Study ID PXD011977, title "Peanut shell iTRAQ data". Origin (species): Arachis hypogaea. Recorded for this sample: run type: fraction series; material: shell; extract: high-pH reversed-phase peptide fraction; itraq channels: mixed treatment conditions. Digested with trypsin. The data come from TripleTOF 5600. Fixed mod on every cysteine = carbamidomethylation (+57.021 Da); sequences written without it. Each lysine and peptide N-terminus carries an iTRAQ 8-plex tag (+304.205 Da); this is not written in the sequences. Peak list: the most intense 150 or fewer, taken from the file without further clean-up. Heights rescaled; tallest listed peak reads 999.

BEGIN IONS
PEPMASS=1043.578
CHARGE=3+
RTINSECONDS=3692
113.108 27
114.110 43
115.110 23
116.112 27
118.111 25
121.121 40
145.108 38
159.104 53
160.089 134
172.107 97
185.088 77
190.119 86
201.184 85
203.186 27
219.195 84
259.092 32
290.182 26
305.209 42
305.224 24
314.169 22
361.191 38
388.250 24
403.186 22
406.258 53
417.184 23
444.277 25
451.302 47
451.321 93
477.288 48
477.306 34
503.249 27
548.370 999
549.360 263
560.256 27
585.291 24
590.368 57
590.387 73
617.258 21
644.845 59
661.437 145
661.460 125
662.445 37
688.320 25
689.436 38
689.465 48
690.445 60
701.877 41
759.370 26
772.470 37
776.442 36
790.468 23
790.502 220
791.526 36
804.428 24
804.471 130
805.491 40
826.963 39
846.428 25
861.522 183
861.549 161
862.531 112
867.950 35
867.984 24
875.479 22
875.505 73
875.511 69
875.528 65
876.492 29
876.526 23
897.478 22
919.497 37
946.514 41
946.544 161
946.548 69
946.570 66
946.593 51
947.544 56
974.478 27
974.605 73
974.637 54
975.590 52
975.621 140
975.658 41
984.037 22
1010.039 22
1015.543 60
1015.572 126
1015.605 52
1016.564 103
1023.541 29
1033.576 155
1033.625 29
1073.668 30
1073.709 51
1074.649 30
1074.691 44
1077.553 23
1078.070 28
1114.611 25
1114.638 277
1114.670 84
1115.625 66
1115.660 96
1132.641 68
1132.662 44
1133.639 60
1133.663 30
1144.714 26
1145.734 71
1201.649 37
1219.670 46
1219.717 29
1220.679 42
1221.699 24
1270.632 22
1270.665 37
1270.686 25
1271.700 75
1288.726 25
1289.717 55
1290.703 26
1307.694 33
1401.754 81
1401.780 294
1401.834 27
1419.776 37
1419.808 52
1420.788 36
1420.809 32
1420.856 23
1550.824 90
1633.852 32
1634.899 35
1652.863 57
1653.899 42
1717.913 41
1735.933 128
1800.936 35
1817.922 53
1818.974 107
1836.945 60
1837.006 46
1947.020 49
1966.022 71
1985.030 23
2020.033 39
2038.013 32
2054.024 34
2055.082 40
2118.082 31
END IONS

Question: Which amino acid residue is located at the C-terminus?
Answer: K, lysine.

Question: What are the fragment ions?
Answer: 113.108 tag reporter | 114.110 tag reporter | 115.110 tag reporter | 116.112 tag reporter | 118.111 tag reporter | 121.121 tag reporter | 305.209 whole tag | 403.186 internal TTEA | 406.258 b1 | 451.321 y1 | 477.306 b2 | 548.370 y2 | 590.387 b3 | 661.460 y3 | 689.436 b4 | 772.470 y4-18 | 790.502 y4 | 804.471 b5 | 846.428 y13-18^2 | 875.511 b6 | 876.526 b6+i | 946.514 y15-18^2 | 946.548 b7 | 947.544 b7+i | 1015.572 b8-18 | 1016.564 b8-18+i | 1033.576 b8 | 1114.638 b9-18 | 1115.625 b9-18+i | 1115.660 b9-18+i | 1132.662 b9 | 1133.663 b9+i | 1201.649 b10-18 | 1219.670 b10 | 1220.679 b10+i | 1221.699 b10+2i | 1288.726 b11-18 | 1401.780 b12-18 | 1419.808 b12 | 1420.788 b12+i | 1420.809 b12+i | 1550.824 b13 | 1633.852 b14-18 | 2054.024 b18

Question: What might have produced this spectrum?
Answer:
* TALVDAASVSSLMTTTEAVVSELPK	0.99

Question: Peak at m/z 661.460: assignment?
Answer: The ion y3 gives the peak at m/z 661.460; it corresponds to the last 3 residues (LPK), charge 1+.

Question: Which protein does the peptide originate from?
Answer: Chaperonin CPN60-2 (Ahy_B09g098392, A0A444XRR7), residues 534 to 558.

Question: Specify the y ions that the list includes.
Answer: y1, y2, y3 and y4.

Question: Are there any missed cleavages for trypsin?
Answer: No, none.